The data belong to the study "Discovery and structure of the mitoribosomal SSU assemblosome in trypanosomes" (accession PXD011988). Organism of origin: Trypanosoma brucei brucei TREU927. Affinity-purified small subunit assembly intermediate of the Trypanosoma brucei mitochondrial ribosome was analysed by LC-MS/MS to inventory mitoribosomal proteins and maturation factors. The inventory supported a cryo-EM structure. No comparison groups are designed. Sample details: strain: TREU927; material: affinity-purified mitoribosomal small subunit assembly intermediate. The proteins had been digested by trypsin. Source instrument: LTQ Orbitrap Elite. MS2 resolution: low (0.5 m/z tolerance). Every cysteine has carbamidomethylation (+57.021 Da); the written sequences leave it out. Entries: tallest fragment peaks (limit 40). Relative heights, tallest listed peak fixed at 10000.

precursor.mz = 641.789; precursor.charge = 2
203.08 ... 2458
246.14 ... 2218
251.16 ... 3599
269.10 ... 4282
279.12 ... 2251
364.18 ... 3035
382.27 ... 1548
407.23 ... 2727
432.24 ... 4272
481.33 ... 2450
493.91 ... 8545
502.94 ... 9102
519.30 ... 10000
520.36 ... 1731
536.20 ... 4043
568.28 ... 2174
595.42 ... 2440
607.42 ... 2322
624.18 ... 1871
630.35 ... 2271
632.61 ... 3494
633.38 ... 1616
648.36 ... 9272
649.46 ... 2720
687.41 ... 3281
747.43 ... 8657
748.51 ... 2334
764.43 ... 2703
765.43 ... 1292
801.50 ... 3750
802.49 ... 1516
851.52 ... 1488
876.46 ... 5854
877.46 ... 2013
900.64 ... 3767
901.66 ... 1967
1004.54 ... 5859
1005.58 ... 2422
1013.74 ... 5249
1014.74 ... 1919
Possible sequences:
  FMQEVESGEAR (0.99)
Modifications: none | Monoisotopic mass: 1281.5660 Da | Explained intensity: 64% | From protein: Uncharacterized protein (Tb11.01.2340, Q383M2) | Location: 310-320
Peaks accounted for: 246.14 y(2) | 251.16 a(2) | 279.12 b(2) | 407.23 b(3) | 432.24 y(4) | 502.94 y(9)++ | 519.30 y(5) | 520.36 y(5) M+1 | 536.20 b(4) | 568.28 y(10)++ | 630.35 y(6)-H2O | 632.61 p-H2O++ | 648.36 y(6) | 649.46 y(6) M+1 | 747.43 y(7) | 748.51 y(7) M+1 | 764.43 b(6) | 765.43 b(6) M+1 | 851.52 b(7) | 876.46 y(8) | 877.46 y(8) M+1 | 1004.54 y(9) | 1005.58 y(9) M+1